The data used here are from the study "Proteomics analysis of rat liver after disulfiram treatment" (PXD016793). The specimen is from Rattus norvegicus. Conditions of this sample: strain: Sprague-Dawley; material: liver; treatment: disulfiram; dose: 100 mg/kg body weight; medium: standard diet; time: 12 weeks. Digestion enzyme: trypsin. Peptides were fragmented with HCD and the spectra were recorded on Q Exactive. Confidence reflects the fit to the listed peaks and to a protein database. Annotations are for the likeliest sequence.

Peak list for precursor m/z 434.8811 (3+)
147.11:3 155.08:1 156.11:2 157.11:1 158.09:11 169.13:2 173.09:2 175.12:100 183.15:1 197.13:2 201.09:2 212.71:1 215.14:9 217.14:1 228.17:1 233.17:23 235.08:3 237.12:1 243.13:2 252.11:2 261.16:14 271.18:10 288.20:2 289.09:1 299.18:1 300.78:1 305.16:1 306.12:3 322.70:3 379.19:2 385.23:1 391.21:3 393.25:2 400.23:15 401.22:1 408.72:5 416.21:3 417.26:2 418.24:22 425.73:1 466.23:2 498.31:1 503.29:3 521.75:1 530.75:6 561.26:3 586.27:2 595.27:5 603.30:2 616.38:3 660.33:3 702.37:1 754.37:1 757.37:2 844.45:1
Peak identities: 175.12 -> y1 +R, 322.70 -> y5²⁺, 408.72 -> y7²⁺ +GD, 466.23 -> y8²⁺ +D, 530.75 -> y9²⁺ +E, 595.27 -> y10²⁺ +E, 243.13 -> b2 +LE, 157.11 -> y1-H2O, 158.09 -> y1-NH3, 385.23 -> y3-NH3, 498.31 -> y4-NH3, 521.75 -> y9-H2O²⁺, 586.27 -> y10-H2O²⁺, 215.14 -> a2
Assignment: LEEDGDELARR
Match probability: 99%
Mods: none | Calculated monoisotopic mass: 1301.6212 Da | Precursor error: +0.2 ppm | Backbone bonds with an ion: 6 of 10 | Protein match: Oxygen-dependent coproporphyrinogen-III oxidase, mitochondrial (Cpox, Q3B7D0) | Protein's organism: Rattus norvegicus | Neutral mass: 1301.621 Da